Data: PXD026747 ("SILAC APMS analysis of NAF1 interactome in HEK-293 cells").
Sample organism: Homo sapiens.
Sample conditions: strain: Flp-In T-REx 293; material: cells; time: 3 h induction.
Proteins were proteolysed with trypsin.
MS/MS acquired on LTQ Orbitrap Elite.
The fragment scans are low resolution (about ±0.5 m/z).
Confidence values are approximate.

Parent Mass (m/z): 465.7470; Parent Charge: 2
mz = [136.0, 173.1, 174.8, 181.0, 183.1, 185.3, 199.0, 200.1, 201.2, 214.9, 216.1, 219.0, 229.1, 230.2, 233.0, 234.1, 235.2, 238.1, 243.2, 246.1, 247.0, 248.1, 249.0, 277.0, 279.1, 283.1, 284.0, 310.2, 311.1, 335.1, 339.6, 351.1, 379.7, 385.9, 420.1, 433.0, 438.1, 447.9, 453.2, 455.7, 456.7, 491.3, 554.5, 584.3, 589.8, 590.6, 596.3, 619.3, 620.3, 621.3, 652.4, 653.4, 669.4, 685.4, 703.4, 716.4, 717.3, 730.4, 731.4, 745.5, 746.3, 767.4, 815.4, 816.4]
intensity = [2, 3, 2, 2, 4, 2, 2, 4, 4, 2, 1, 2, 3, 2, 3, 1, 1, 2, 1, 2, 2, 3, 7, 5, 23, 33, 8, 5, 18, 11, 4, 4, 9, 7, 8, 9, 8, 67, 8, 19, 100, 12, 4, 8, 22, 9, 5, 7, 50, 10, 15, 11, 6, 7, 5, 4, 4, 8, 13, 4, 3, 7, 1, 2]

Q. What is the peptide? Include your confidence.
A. YFEGVSPK(+4.03)
Estimated confidence: 0.98

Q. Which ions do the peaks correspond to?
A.
  248.1 y2
  283.1 a2
  311.1 b2
  335.1 y3
  456.7 precursor-18^2+
  491.3 y5
  596.3 b5
  620.3 y6
  621.3 y6 isotope
  767.4 y7

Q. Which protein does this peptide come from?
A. DNA-dependent protein kinase catalytic subunit (PRKDC, P78527), residues 682 to 689.